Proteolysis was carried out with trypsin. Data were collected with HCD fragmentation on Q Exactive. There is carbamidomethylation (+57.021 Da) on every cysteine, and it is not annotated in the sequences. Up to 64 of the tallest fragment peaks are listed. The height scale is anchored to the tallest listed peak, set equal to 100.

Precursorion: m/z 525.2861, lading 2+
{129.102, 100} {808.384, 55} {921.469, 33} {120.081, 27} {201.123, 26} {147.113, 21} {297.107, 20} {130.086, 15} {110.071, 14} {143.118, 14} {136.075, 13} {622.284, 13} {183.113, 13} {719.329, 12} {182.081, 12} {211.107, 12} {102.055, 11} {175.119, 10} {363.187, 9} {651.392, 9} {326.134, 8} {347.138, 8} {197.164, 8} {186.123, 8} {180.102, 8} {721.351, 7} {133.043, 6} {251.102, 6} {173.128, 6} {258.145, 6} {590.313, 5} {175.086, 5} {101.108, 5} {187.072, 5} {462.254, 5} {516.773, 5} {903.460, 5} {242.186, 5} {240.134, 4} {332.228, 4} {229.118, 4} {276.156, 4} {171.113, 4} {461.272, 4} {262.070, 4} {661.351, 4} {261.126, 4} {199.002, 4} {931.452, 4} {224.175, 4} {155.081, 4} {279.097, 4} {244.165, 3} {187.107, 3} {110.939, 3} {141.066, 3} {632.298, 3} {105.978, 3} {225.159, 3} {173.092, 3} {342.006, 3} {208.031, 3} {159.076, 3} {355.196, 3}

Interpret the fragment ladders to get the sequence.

Neutral mass 1048.558 Da (precursor m/z 525.2861, 2+).

From a start of water plus a proton (19.018), the y ions read from the C-terminal end:
y1 147.113: +128.095 = K
y2 276.156: +129.043 = E
y3 363.187: +87.031 = S
y4 462.254: +99.067 = V
y5 622.284: +160.030 = C(+57.02)
y6 721.351: +99.067 = V
y7 808.384: +87.033 = S
y8 921.469: +113.085 = L/I
From: last y ion; to: whole peptide (MH+); difference: 128.10 = K

Here is the b series, read from the N-terminus and starting from a proton (1.007):
b2 242.186: +241.179 = tentatively K + L/I, order unknown
b 903.460: +661.274 = residues not identified by this step
Taking water and the last b ion from MH+ leaves 128.09 = K

Sequence matched: KLSVCVSEK (theoretical mass 1048.559 Da). The ladders do not distinguish L from I.

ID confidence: very strong
Fragment ions:
* 147.113 = y1+
* 276.156 = y2+
* 363.187 = y3+
* 462.254 = y4+
* 622.284 = y5+
* 721.351 = y6+
* 808.384 = y7+
* 921.469 = y8+
* 242.186 = b2+
* 903.460 = b8+
* 129.102 = y1-H2O+
* 130.086 = y1-NH3+
* 258.145 = y2-H2O+
* 224.175 = b2-H2O+
* 225.159 = b2-NH3+
* 101.108 = a1+
* 516.773 = precursor-NH3++
* 347.138 = internal-SVC
* 102.055 = imm(E)
* 133.043 = imm(C(cam))